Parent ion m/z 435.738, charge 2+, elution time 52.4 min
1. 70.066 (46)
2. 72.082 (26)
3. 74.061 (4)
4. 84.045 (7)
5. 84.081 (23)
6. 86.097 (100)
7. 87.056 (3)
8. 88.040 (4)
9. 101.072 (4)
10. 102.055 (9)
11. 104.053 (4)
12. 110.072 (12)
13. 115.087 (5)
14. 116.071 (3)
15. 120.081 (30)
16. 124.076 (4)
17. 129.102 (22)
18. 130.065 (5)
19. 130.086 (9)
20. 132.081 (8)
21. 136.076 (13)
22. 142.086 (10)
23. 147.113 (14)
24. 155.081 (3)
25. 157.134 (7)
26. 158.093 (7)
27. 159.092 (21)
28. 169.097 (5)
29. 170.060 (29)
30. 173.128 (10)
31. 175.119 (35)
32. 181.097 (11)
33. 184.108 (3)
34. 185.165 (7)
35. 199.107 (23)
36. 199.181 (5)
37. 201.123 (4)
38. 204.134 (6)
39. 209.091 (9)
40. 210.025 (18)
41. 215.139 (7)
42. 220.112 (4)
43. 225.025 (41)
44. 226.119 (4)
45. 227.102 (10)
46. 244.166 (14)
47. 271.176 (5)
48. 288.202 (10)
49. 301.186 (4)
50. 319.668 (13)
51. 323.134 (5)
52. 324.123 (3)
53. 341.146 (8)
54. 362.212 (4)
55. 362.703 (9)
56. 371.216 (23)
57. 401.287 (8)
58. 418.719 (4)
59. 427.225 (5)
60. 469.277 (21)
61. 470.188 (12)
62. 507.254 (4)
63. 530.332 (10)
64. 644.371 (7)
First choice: EPENLLR
ID confidence: more likely than not, 70%
Lower-ranked matches: EPNELLR, less likely, 25%
These differ by one swap of neighbours.
Annotated peaks (best match): y1 at 175.119 | y2 at 288.202 | y3 at 401.287 | y5 at 644.371 | y6²⁺ at 371.216 | b2 at 227.102 | b4 at 470.188 | y1-NH3 at 158.093 | y2-NH3 at 271.176 | y6-H2O²⁺ at 362.212 | y6-NH3²⁺ at 362.703 | b2-H2O at 209.091 | a1 at 102.055 | a2 at 199.107 | precursor-NH3²⁺ at 427.225 | int. PEN-H2O at 323.134 | int. PEN at 341.146 | imm(P) at 70.066 | imm(E-H2O) at 84.045 | imm(L/I) at 86.097 | imm(N) at 87.056

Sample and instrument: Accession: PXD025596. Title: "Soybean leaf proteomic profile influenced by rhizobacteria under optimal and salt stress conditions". Sample source (organism): Glycine max. Experimental condition: material: leaf; setting: growth chamber, vermiculite; time: 28 days after planting. Peptides were produced with trypsin as the protease. The peptides were measured on Q Exactive HF.